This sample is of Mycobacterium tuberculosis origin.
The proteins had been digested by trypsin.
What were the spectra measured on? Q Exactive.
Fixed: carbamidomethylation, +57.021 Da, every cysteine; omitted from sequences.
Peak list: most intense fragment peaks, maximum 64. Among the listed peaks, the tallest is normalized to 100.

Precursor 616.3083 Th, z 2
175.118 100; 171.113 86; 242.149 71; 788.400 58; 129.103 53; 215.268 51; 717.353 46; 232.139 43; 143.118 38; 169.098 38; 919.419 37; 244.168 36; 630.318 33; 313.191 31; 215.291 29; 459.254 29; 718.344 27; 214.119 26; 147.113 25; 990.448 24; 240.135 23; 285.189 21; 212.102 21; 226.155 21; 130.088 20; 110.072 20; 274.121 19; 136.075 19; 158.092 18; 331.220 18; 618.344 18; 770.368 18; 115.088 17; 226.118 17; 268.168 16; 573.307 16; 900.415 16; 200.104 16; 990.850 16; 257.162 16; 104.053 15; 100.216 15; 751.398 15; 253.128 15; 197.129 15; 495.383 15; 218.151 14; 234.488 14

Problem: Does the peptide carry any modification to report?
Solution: No, nothing to report.

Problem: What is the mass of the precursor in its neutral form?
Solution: The neutral mass is 1230.602 Da, from (m/z − 1.00728) × 2.

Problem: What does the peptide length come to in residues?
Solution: The peptide is 15 residues long.

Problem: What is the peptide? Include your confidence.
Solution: VAAAMASGGGPGTGK
Confidence: 99%

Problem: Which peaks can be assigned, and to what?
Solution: {"immonium M": 104.053, "y1-H2O+": 129.103, "y1-NH3+": 130.088, "a2+": 143.118, "y1+": 147.113, "b2+": 171.113, "int. GGP": 212.102, "int. AAA": 214.119, "b3+": 242.149, "int. AAM": 274.121, "b4+": 313.191, "y5+": 459.254, "y7+": 573.307, "y8+": 630.318, "y9+": 717.353, "y10-H2O+": 770.368, "y10+": 788.400, "y11+": 919.419, "y12+": 990.448}

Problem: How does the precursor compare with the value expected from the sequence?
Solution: Error -0.5 ppm vs. calculated m/z 616.3086.